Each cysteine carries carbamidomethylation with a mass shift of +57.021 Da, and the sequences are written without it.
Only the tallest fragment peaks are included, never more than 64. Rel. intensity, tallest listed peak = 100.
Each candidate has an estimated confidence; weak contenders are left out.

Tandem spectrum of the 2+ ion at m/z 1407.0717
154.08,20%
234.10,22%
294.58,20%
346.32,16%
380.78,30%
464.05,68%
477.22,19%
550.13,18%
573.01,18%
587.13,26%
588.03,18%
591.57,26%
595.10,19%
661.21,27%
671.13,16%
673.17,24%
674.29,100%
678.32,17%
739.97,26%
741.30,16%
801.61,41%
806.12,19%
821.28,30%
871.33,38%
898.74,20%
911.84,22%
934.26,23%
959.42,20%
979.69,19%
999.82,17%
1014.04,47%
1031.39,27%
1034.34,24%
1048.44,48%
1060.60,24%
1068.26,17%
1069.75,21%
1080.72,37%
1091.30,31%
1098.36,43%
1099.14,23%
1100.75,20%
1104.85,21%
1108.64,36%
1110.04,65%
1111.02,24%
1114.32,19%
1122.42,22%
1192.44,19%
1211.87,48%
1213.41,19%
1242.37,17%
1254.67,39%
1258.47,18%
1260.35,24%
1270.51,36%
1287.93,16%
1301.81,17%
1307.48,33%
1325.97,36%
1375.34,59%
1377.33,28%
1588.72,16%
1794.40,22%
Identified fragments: 234.10 y2; 464.05 y4; 674.29 y6; 821.28 y7; 1098.36 y9; 1213.41 y10; 1270.51 y11; 1211.87 y22 2+; 1114.32 b11; 1242.37 b12
Interpretation: GVSM[+15.9949]SDGTTDFQETAGDYNM[+15.9949]PIDDSK (90%)
Modified residues: oxidation on M4 and oxidation on M20 | Monoisotopic mass: 2812.1328 Da | Share of listed intensity explained: 22% | Cleavages seen: 10 of 25 | Species: Filifactor alocis

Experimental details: The sample is from Filifactor alocis. The study compares the whole proteomes of a Filifactor alocis reference strain and nine clinical oral isolates by label-free quantification, in triplicate cultures per strain. Strains carrying the RTX toxin gene ftxA are compared with strains lacking it. Sample conditions: material: cells; medium: fastidious anaerobe agar; time: 3 days; extract: tryptic digest (PreOmics iST). The digest was prepared with trypsin. Spectra were acquired by HCD fragmentation; the instrument was Orbitrap Fusion. Low-resolution MS/MS; allow 0.5 m/z on fragment masses.